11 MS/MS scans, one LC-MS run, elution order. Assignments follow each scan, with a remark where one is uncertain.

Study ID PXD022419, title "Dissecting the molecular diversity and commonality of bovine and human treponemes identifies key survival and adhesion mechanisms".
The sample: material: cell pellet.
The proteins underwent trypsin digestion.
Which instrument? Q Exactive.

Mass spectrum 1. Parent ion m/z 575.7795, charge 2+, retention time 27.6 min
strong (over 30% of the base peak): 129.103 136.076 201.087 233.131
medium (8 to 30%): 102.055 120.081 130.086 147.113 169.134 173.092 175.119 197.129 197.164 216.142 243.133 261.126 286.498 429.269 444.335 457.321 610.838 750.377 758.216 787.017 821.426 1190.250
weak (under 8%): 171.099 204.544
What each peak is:
175.119	y1+
750.377	y6+
821.426	y7+
201.087	b2+
173.092	a2+
102.055	immonium E
136.076	immonium Y
Matches:
  AEEAYNNAIR | 85%
Mods: none
Intensity explained: 30%
Bonds covered: 4 of 9
Residues whose order the peaks leave open: A1-E2, Y5-I9

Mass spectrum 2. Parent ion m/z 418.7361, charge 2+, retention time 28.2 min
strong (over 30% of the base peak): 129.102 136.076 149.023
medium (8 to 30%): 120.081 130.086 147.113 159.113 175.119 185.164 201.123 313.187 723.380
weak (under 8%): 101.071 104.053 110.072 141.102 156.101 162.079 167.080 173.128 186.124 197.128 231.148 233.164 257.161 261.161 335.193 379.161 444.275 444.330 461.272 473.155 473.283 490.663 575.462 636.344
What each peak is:
175.119	y1+
473.283	y4+
636.344	y5+
723.380	y6+
201.123	b2+
257.161	y2-NH3+
173.128	a2+
101.071	immonium Q
136.076	immonium Y
Matches:
  ISYAQVR | 80%

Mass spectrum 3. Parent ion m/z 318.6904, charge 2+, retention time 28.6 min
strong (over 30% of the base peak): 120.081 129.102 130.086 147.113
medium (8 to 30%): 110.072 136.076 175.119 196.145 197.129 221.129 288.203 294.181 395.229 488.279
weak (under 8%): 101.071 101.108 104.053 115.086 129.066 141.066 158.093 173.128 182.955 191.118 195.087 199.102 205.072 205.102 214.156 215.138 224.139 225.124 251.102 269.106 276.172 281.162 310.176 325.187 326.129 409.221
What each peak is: nothing assigned
Matches: no confident match

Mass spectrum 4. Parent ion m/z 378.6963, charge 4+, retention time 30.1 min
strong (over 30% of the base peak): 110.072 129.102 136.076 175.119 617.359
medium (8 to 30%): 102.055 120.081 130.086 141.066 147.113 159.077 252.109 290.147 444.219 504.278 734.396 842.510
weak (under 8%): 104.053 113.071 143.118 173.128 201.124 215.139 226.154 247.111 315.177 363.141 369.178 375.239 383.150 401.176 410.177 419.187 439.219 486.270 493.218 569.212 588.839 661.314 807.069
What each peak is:
175.119	y1+
375.239	y3+
504.278	y4+
617.359	y5+
842.510	y7+
159.077	b2+
486.270	y4-H2O+
141.066	b2-H2O+
383.150	int(NHM)
102.055	immonium E
104.053	immonium M
110.072	immonium H
Matches:
  TGENHMPKLETVR | 95%
Mods: none
Intensity explained: 36%
Bonds covered: 6 of 12
Residues whose order the peaks leave open: T1-G2, E3-M6, P7-K8, T11-V12

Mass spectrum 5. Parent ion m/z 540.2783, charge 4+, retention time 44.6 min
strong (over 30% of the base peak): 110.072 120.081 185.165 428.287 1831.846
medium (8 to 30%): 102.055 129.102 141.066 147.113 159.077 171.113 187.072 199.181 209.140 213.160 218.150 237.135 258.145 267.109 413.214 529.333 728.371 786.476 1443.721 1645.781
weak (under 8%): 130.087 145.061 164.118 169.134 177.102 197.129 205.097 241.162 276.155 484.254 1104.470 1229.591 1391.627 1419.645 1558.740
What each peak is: nothing assigned
Matches: unidentified
Part of the spectrum fits: VLIGESDTLERSEPFAHEK (4+), giving y1+ 147.113, b2+ 213.160, y2+ 276.155, y3+ 413.214, y4+ 484.254, y6+ 728.371, y10+ 1229.591, y12+ 1443.721, y13+ 1558.740, y14+ 1645.781, y16+ 1831.846

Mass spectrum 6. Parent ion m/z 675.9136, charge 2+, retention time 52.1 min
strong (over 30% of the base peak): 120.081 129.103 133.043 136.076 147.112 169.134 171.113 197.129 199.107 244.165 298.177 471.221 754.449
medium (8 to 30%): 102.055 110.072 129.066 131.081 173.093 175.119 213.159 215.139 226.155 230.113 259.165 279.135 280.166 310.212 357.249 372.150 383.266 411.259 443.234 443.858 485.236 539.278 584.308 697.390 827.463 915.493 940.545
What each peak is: nothing assigned
Matches: none found

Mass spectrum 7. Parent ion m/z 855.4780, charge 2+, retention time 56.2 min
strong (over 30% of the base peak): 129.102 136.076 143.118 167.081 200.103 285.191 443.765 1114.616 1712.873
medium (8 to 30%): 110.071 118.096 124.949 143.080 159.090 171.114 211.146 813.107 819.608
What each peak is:
1114.616	y11+
143.080	b2+
200.103	b3+
129.102	y1-H2O+
Matches:
  AAGIPSVPTAGIVIDSNK | 55%

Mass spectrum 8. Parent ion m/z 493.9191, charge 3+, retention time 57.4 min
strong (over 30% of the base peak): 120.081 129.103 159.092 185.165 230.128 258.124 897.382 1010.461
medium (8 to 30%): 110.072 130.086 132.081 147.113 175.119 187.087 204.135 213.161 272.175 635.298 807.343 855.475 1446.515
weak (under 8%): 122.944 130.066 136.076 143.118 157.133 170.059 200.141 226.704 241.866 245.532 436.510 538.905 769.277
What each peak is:
147.113	y1+
204.135	y2+
635.298	y5+
897.382	y7+
1010.461	y8+
213.161	b2+
129.103	y1-H2O+
130.086	y1-NH3+
185.165	a2+
230.128	int(AW-CO)
258.124	int(AW)
120.081	immonium F
159.092	immonium W
Matches:
  VLAWIFDRC[Carbamidomethyl]DGK | 95%
Mods: carbamidomethylation on C9
Intensity explained: 73%
Bonds covered: 6 of 11
Residues whose order the peaks leave open: V1-L2, A3-W4, F6-D7, R8-D10

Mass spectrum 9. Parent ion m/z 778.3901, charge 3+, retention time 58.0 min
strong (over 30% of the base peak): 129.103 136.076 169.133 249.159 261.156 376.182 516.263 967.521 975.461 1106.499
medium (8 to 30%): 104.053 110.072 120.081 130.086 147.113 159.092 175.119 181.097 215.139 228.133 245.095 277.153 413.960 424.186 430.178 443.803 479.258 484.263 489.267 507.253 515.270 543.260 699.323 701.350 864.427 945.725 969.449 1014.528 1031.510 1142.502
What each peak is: nothing assigned
Matches: none found

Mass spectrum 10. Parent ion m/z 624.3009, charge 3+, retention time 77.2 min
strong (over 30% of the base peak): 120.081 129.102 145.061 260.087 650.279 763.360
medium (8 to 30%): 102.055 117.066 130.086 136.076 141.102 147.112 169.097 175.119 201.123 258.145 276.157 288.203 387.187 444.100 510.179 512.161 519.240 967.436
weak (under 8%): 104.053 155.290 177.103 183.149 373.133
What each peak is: nothing assigned
Matches: none found

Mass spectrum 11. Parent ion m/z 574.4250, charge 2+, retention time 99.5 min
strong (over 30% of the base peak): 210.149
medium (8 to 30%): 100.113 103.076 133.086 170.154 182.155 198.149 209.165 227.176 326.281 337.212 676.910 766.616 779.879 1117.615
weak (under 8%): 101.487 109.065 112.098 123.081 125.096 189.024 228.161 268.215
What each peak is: nothing assigned
Matches: no peptide assigned